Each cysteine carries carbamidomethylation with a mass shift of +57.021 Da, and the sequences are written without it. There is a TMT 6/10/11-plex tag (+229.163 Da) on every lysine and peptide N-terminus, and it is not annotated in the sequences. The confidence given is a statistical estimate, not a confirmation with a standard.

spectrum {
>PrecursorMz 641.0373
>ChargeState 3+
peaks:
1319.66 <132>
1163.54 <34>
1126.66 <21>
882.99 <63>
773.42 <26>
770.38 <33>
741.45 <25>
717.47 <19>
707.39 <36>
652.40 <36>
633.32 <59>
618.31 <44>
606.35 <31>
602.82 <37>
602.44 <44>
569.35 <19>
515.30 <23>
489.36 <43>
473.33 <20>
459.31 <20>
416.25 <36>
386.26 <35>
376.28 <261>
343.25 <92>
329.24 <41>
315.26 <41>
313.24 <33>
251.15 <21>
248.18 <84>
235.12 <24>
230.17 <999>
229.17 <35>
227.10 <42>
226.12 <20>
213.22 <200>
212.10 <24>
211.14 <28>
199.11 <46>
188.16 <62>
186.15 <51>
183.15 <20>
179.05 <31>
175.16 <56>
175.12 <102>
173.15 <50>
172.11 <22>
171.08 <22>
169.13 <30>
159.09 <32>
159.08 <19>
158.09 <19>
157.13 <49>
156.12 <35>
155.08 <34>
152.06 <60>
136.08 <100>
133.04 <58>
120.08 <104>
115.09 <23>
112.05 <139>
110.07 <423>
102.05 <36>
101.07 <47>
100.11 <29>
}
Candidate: WSDNKDDILK
Estimated probability: 99%
Modified residues: only the fixed ones | Chemical formula: C78[13C]12H144N17[15N]3O25 | Calculated monoisotopic mass: 1920.0925 Da | Mass error: -1.3 ppm | Explained intensity: 38% | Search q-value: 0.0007 | From protein: Inositol 1,4,5-trisphosphate-gated calcium channel ITPR1 (ITPR1, Q14643) | Taxon: Homo sapiens | Neutral mass: 1920.090 Da
Peak labels:
376.28  y1
489.36  y2
602.44  y3
717.47  y4
652.40  y7^2+
416.25  b1
618.31  b3
602.82  b6^2+
1319.66  b7
773.42  b9^2+
159.09  imm W
230.17  whole tag

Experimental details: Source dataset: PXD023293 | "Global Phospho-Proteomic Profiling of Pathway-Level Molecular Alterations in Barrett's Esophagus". The sample was obtained from Homo sapiens. Sample details: material: esophageal biopsy; multiplexed: Barrett's esophagus, paired adjacent normal and non-Barrett's control biopsies. The enzyme used for digestion was trypsin. Recorded on Q Exactive HF-X. Note that fragments of known charge are reported as if singly charged.